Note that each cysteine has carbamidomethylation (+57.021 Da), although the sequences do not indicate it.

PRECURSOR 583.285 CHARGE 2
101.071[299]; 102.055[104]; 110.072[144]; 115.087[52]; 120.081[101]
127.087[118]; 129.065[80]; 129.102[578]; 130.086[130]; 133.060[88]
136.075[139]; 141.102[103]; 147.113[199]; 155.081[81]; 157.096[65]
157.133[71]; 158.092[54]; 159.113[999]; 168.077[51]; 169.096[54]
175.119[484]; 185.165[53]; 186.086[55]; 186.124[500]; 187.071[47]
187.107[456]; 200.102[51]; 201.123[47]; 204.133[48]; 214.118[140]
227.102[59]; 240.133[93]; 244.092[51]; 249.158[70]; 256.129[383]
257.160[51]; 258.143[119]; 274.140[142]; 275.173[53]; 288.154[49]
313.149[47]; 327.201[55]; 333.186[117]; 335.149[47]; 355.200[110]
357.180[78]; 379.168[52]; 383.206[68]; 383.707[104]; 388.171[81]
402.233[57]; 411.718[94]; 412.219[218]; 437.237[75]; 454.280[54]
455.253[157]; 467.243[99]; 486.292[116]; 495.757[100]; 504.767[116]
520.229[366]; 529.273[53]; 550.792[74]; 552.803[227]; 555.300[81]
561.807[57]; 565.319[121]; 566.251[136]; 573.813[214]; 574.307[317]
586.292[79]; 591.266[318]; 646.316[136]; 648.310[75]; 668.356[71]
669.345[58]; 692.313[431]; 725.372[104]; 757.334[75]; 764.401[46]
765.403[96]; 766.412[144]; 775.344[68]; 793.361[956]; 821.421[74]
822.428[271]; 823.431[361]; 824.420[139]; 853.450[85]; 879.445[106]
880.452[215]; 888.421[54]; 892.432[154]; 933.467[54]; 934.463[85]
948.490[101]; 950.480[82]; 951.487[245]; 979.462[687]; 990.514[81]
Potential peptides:
- SVSVTTAGQCR: 0.99
Elemental formula: C45H80N16O18S | Calculated monoisotopic mass: 1164.5557 Da | Share of listed intensity explained: 39% | Bonds covered: 8 of 10 | Source protein: Huntingtin-interacting protein 1 (Hip1, Q8VD75) | Taxon: Mus musculus | Measured neutral mass: 1164.555 Da
What each peak is: 101.071 -> imm. Q, 158.092 -> y1-NH3, 159.113 -> a2, 169.096 -> b2-H2O, 175.119 -> y1, 187.107 -> b2, 256.129 -> b3-H2O, 274.140 -> b3, 288.154 -> internal-SVT, 335.149 -> y2, 355.200 -> b4-H2O, 520.229 -> y4, 591.266 -> y5, 692.313 -> y6, 775.344 -> y7-H2O, 793.361 -> y7, 892.432 -> y8, 979.462 -> y9

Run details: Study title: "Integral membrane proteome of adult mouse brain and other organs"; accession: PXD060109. Species of origin: Mus musculus. Conditions of this sample: genotype: wild type; material: bladder; extract: integral membrane fraction (carbonate-extracted); time: adult. Enzyme: trypsin.